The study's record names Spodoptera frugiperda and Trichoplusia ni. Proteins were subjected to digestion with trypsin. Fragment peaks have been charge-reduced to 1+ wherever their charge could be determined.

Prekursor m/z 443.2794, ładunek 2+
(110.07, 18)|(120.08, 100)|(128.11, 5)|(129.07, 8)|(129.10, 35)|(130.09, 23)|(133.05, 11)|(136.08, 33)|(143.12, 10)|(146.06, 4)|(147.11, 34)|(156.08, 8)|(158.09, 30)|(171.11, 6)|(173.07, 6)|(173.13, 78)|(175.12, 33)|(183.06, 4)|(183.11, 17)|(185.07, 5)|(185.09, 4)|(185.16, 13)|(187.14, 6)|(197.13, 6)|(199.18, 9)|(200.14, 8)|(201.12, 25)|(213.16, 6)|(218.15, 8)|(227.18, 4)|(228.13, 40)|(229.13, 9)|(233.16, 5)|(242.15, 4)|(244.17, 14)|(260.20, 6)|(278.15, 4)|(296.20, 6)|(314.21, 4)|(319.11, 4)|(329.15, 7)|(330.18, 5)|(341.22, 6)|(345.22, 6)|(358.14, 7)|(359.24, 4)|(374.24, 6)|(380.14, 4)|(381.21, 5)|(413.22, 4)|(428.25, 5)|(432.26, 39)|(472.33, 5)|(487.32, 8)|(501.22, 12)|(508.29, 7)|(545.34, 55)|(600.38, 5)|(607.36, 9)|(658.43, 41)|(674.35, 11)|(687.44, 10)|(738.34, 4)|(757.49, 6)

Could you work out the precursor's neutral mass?
Mass (neutral) 884.544 Da, computed as (m/z − 1.00728) × 2.

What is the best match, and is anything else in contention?
GAVLLSVAR
Estimated confidence: very strong

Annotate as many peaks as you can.
* 129.07 = b(2)
* 158.09 = y(1)-NH3
* 175.12 = y(1)
* 200.14 = a(3)
* 228.13 = b(3)
* 229.13 = y(2)-NH3
* 296.20 = int(LLS-H2O)
* 314.21 = int(LLS)
* 341.22 = b(4)
* 345.22 = y(3)
* 432.26 = y(4)
* 545.34 = y(5)
* 658.43 = y(6)
* 757.49 = y(7)

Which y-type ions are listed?
y1, y3, y4, y5, y6 and y7.

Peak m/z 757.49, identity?
The m/z 757.49 peak is y(7), meaning the last 7 residues (VLLSVAR), charge 1+.

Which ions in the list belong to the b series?
b2, b3 and b4.